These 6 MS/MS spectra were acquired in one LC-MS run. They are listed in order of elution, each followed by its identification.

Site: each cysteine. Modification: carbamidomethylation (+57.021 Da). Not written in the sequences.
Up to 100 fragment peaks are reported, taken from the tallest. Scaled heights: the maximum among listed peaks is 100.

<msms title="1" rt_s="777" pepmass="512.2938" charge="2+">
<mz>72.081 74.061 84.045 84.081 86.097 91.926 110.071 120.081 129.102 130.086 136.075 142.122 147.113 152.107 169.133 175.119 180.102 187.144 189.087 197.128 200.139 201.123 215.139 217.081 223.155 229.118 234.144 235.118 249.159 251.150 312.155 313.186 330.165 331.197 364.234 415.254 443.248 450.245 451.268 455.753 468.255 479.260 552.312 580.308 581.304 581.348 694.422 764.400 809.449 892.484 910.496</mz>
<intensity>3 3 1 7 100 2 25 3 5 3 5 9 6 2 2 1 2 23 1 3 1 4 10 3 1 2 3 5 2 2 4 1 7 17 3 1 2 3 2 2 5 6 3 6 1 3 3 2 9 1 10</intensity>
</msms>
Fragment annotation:
  147.113 y1
  234.144 y2
  331.197 y3
  468.255 y4
  694.422 y6
  809.449 y7
  910.496 y8
  455.753 y8++
  215.139 b2
  330.165 b3
  443.248 b4
  129.102 y1-H2O
  130.086 y1-NH3
  313.186 y3-H2O
  450.245 y4-H2O
  892.484 y8-H2O
  197.128 b2-H2O
  312.155 b3-H2O
  187.144 a2
  415.254 a4
  189.087 internal TD-CO
  201.123 internal DI-CO
  217.081 internal TD
  223.155 internal LH-CO
  229.118 internal DI
  235.118 internal HP
  251.150 internal LH
  364.234 internal ILH
  479.260 internal DILH
  74.061 imm T
  84.081 imm K-NH3
  86.097 imm L/I
  110.071 imm H
Best match: ITDILHPSK
Probability: 0.99

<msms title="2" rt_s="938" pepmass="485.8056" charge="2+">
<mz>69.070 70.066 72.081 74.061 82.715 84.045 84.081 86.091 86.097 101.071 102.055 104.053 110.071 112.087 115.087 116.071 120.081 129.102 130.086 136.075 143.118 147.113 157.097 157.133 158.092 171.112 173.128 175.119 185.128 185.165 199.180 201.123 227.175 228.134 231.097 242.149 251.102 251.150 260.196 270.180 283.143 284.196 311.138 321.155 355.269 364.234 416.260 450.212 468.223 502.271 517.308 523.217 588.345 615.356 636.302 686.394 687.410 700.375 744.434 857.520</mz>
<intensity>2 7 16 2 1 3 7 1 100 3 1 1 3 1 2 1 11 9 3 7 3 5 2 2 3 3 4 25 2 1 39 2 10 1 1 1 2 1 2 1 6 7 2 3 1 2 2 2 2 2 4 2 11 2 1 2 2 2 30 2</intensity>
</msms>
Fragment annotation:
  175.119 y1
  416.260 y4
  517.308 y5
  588.345 y6
  687.410 y7
  744.434 y8
  857.520 y9
  227.175 b2
  284.196 b3
  158.092 y1-NH3
  199.180 a2
  129.102 internal GV-CO
  143.118 internal IG-CO
  157.097 internal GV
  171.112 internal IG
  228.134 internal GVA
  242.149 internal AAV
  270.180 internal IGV
  72.081 imm V
  74.061 imm T
  86.097 imm L/I
  112.087 imm R-NH3
Best match: IIGVATAAVR
Probability: 0.99

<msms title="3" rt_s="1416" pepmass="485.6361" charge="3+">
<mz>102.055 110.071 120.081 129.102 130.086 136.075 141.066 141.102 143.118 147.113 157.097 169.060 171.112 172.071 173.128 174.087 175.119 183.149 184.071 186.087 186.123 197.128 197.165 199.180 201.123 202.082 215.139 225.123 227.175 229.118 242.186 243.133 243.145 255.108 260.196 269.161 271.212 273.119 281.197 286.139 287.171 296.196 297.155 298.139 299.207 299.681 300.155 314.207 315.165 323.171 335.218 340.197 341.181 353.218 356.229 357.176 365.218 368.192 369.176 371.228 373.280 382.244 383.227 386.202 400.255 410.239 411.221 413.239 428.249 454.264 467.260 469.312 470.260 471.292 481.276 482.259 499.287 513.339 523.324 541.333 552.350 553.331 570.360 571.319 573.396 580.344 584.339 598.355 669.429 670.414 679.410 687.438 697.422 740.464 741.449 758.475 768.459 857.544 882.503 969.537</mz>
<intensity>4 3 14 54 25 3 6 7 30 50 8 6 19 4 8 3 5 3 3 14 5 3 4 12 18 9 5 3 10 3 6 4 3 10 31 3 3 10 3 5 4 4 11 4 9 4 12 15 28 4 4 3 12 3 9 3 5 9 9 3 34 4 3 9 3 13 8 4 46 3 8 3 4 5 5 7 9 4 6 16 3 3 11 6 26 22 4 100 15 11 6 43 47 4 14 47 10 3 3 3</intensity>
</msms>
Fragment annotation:
  147.113 y1
  260.196 y2
  373.280 y3
  573.396 y5
  687.438 y6
  758.475 y7
  857.544 y8
  186.123 b2
  299.207 b3
  428.249 b4
  541.333 b5
  598.355 b6
  299.681 b6++
  697.422 b7
  768.459 b8
  882.503 b9
  969.537 b10
  129.102 y1-H2O
  130.086 y1-NH3
  242.186 y2-H2O
  669.429 y6-H2O
  670.414 y6-NH3
  335.218 y6-H2O++
  740.464 y7-H2O
  741.449 y7-NH3
  371.228 y7-NH3++
  281.197 b3-H2O
  141.102 b3-H2O++
  410.239 b4-H2O
  411.221 b4-NH3
  523.324 b5-H2O
  580.344 b6-H2O
  679.410 b7-H2O
  271.212 a3
  400.255 a4
  513.339 a5
  570.360 a6
  143.118 internal GI-CO
  157.097 internal GV
  171.112 internal GI
  173.128 internal SI-CO
  174.087 internal NS-CO
  184.071 internal NS-H2O
  186.087 internal AN
  199.180 internal IL-CO
  201.123 internal SI
  202.082 internal NS
  215.139 internal IE-CO
  225.123 internal IE-H2O
  227.175 internal IL
  243.133 internal IE
  255.108 internal ANS-H2O
  273.119 internal ANS
  296.196 internal SIL-H2O
  297.155 internal NSI-H2O
  300.155 internal GIE
  314.207 internal SIL
  315.165 internal NSI
  386.202 internal ANSI
  413.239 internal GIEL
  102.055 imm E
Best match: KGIELGVANSILIK
Probability: 0.99

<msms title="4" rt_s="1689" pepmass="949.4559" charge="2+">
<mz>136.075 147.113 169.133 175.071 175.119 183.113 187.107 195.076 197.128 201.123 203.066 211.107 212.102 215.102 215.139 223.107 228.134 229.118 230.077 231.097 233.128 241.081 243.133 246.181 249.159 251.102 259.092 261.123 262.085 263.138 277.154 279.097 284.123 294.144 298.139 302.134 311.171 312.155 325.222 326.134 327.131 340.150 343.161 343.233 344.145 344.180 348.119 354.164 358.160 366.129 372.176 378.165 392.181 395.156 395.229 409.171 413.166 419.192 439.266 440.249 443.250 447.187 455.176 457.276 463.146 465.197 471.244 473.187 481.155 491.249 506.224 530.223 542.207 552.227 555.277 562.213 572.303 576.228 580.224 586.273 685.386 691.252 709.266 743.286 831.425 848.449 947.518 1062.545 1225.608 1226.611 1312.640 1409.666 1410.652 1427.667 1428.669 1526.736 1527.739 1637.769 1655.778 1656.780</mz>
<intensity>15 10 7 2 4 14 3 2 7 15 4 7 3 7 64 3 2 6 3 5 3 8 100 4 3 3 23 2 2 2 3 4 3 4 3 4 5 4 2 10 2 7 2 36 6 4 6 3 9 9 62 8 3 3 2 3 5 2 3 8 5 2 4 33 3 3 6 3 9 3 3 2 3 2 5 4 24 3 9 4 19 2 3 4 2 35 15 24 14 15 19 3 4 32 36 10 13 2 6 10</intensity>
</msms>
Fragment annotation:
  147.113 y1
  246.181 y2
  343.233 y3
  457.276 y4
  572.303 y5
  685.386 y6
  848.449 y7
  947.518 y8
  1062.545 y9
  1225.608 y10
  1312.640 y11
  1427.667 y12
  1526.736 y13
  1655.778 y14
  243.133 b2
  372.176 b3
  471.244 b4
  586.273 b5
  325.222 y3-H2O
  439.266 y4-H2O
  440.249 y4-NH3
  555.277 y5-NH3
  831.425 y7-NH3
  1409.666 y12-H2O
  1410.652 y12-NH3
  1637.769 y14-H2O
  354.164 b3-H2O
  215.139 a2
  344.180 a3
  443.250 a4
  169.133 internal PV-CO
  175.071 internal DS-CO
  187.107 internal VD-CO
  197.128 internal PV
  201.123 internal EV-CO
  203.066 internal DS
  211.107 internal EV-H2O
  212.102 internal NP
  215.102 internal VD
  223.107 internal SY-CO
  229.118 internal EV
  230.077 internal DN
  231.097 internal EE-CO
  241.081 internal EE-H2O
  249.159 internal YI-CO
  251.102 internal SY
  259.092 internal EE
  263.138 internal VY
  277.154 internal YI
  279.097 internal YD
  284.123 internal VDS-H2O
  302.134 internal VDS
  311.171 internal NPV
  326.134 internal EVD-H2O
  327.131 internal DNP
  340.150 internal EEV-H2O
  343.161 internal IDN
  344.145 internal EVD
  348.119 internal DSY-H2O
  358.160 internal EEV
  366.129 internal DSY
  378.165 internal YDV
  392.181 internal YID
  465.197 internal VDSY
  473.187 internal EEVD
  481.155 internal DSYD
  491.249 internal DVYI
  506.224 internal YIDN
  136.075 imm Y
  1226.611 y10 M+1
  1428.669 y12 M+1
  1527.739 y13 M+1
  1656.780 y14 M+1
Best match: IEEVDSYDVYIDNPVK
Probability: 0.99

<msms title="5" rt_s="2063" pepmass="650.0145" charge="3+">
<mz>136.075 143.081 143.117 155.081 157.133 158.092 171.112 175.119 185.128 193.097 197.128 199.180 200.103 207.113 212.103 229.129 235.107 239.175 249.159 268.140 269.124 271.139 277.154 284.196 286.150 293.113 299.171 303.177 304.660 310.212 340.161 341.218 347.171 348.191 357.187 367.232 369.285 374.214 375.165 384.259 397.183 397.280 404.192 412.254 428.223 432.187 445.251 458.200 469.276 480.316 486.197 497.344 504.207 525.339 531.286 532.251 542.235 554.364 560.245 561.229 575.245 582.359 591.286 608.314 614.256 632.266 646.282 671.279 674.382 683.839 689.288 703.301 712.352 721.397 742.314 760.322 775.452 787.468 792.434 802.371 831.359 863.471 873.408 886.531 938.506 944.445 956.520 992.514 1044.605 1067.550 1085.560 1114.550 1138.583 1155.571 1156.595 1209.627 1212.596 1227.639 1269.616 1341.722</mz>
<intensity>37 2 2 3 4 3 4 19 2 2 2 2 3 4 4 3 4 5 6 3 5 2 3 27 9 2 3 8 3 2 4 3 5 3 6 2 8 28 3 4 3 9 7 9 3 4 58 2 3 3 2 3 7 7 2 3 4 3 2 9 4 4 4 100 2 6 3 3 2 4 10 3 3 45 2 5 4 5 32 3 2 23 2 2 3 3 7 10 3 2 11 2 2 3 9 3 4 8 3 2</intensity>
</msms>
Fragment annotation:
  175.119 y1
  303.177 y2
  374.214 y3
  445.251 y4
  608.314 y5
  304.660 y5++
  721.397 y6
  792.434 y7
  863.471 y8
  992.514 y9
  1155.571 y10
  1212.596 y11
  1269.616 y12
  683.839 y13++
  712.352 y14++
  171.112 b2
  284.196 b3
  397.280 b4
  525.339 b6
  582.359 b7
  956.520 b11
  1085.560 b12
  1156.595 b13
  1227.639 b14
  158.092 y1-NH3
  286.150 y2-NH3
  357.187 y3-NH3
  428.223 y4-NH3
  591.286 y5-NH3
  775.452 b10-H2O
  938.506 b11-H2O
  1067.550 b12-H2O
  1138.583 b13-H2O
  1209.627 b14-H2O
  143.117 a2
  369.285 a4
  497.344 a6
  554.364 a7
  143.081 internal AA
  155.081 internal GP
  157.133 internal AL-CO
  185.128 internal AL
  200.103 internal AQ
  207.113 internal YA-CO
  212.103 internal GPG
  235.107 internal YA
  249.159 internal LY-CO
  269.124 internal GPGG
  271.139 internal AAQ
  277.154 internal LY
  293.113 internal YE
  299.171 internal IGAG
  341.218 internal GIIG
  348.191 internal ALY
  375.165 internal PGGY
  504.207 internal PGGYE
  575.245 internal PGGYEA
  136.075 imm Y
Best match: LGIIGAGPGGYEAALYAAQR
Probability: 0.99

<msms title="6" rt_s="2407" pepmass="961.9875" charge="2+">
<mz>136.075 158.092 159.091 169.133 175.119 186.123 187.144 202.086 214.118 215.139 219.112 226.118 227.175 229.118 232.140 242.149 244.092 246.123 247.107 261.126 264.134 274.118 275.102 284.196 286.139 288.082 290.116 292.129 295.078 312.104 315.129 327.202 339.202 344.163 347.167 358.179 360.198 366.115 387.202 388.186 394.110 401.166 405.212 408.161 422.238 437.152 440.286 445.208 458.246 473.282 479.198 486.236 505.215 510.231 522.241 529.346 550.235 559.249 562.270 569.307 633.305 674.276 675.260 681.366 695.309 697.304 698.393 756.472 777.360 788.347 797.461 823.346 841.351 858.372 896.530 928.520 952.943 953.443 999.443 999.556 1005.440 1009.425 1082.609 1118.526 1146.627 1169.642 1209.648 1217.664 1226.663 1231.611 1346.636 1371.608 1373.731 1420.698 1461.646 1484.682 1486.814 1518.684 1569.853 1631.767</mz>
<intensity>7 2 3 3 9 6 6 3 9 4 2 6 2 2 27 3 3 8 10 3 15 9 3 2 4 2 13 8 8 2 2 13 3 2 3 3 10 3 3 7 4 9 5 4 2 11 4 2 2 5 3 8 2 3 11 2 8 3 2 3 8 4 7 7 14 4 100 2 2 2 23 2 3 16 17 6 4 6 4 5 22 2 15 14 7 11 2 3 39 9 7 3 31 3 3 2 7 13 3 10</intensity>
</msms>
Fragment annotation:
  175.119 y1
  232.140 y2
  360.198 y3
  473.282 y4
  698.393 y6
  797.461 y7
  896.530 y8
  1082.609 y9
  1169.642 y10
  1226.663 y11
  1373.731 y12
  1486.814 y13
  290.116 b3
  437.152 b4
  550.235 b5
  697.304 b6
  841.351 b8
  158.092 y1-NH3
  681.366 y6-NH3
  1569.853 y14-CH4SO
  226.118 b3-CH4SO
  486.236 b5-CH4SO
  633.305 b6-CH4SO
  777.360 b8-CH4SO
  823.346 b8-H2O
  1009.425 b9-H2O
  522.241 a5
  242.149 internal QI
  246.123 internal SW-CO
  261.126 internal M[+15.9949]L
  274.118 internal SW
  292.129 internal FGS
  295.078 internal M[+15.9949]M[+15.9949]
  339.202 internal PQI
  366.115 internal AM[+15.9949]M[+15.9949]
  405.212 internal LFGS
  408.161 internal M[+15.9949]M[+15.9949]L
  479.198 internal AM[+15.9949]M[+15.9949]L
  159.091 imm W
Best match: AAM[+15.9949]M[+15.9949]LFGSWVVPQIQGR
Probability: 0.99
Further peaks fit a co-eluting peptide: NVLIITDGVFSM[+15.9949]DGDIAK [z=2] - b2 214.118, b3 327.202, b4 440.286, y9 999.443, y13 1371.608, y14 1484.682

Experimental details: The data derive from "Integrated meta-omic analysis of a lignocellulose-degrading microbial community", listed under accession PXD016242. Experimental condition: organism: SEM1b microbial consortium (Ruminiclostridium thermocellum, Coprothermobacter proteolyticus, Methanothermobacter thermautotrophicus and others); material: cells from culture; medium: spruce cellulose medium; time: 18 h. Protease for the digest: trypsin. Peptides were fragmented with HCD and the spectra were recorded on Q Exactive.